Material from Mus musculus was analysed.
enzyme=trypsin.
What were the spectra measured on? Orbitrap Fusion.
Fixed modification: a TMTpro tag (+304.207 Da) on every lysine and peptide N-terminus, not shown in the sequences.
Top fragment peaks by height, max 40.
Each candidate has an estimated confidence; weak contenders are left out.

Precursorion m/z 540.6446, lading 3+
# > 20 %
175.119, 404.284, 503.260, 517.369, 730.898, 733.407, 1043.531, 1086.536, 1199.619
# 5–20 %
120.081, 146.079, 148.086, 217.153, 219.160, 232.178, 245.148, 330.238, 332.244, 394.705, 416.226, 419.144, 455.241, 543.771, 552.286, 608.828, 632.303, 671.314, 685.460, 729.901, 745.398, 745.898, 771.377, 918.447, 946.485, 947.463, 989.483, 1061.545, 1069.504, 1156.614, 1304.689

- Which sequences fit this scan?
  VLPAFRESPSGR (confidence 0.99)

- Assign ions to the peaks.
  120.081,immonium F
175.119,y1
394.705,y7²⁺
404.284,b1
416.226,y4
503.260,y5
517.369,b2
543.771,y10-NH3²⁺
552.286,y10²⁺
608.828,y11²⁺
632.303,y6
685.460,b4
771.377,y7-NH3
918.447,y8-NH3
989.483,y9-NH3
1086.536,y10-NH3
1199.619,y11-NH3